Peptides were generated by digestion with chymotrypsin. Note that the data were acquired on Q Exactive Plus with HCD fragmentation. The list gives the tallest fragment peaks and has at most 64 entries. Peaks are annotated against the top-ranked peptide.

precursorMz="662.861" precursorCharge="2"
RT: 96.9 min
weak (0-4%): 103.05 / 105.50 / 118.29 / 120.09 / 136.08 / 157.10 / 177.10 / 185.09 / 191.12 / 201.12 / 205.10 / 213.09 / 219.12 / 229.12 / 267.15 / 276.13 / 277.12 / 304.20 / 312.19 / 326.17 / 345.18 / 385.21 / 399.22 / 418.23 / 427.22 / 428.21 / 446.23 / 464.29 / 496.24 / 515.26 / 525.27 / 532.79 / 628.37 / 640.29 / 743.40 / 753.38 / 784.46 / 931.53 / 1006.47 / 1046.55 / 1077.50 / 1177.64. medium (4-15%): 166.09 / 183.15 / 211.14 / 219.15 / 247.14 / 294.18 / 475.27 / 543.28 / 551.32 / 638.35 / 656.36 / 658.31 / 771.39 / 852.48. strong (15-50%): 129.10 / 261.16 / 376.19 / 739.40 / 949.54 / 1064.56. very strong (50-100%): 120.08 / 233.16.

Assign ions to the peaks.
Imm-F (120.08), y1 (166.09), int(PI-CO) (183.15), int(DP-CO) (185.09), int(LD-CO) (201.12), int(PI) (211.14), int(DP) (213.09), int(LD) (229.12), a2 (233.16), b2 (261.16), y2 (294.18), int(PIT) (312.19), int(LDP) (326.17), int(SSGI) (345.18), b3 (376.19), int(PITS) (399.22), y8-NH3++ (418.23), int(DPIT) (427.22), y4 (464.29), y9++ (475.27), y10++ (532.79), int(PITSSG) (543.28), y5 (551.32), y6 (638.35), y7 (739.40), y8 (852.48), y9 (949.54), y10-H2O (1046.55), y10 (1064.56), y11 (1177.64)

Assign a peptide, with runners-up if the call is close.
1. FLDPITSSGIKF (0.99)

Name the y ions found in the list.
y1, y2, y4, y5, y6, y7, y8, y9, y10 and y11.